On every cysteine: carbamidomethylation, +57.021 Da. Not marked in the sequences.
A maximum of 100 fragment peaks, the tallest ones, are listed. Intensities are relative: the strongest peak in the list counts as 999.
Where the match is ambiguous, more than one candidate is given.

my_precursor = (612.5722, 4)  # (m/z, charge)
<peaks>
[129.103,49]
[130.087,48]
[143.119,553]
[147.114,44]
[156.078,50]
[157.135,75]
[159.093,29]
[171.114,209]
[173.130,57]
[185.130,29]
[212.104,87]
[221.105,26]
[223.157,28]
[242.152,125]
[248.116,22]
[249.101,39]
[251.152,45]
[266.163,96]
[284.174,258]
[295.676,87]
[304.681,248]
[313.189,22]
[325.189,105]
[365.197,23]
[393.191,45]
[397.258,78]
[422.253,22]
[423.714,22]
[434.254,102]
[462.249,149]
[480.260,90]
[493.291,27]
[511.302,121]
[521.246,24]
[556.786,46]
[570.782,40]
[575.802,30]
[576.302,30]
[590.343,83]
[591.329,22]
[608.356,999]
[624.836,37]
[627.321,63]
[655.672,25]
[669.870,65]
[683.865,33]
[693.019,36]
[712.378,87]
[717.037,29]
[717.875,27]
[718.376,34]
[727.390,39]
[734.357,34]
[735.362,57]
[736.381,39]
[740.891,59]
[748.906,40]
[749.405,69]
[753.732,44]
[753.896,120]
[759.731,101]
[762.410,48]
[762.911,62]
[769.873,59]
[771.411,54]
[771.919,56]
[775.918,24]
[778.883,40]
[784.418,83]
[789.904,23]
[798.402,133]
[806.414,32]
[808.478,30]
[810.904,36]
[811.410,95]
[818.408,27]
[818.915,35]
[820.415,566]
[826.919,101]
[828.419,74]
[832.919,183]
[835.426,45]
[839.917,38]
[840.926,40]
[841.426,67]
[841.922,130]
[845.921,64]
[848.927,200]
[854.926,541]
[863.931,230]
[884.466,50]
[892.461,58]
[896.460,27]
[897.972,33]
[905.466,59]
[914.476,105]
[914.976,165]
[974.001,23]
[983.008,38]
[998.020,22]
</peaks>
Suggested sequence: unknown

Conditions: Proteolytic enzyme: trypsin. Measured on Orbitrap Exploris 480 (HCD).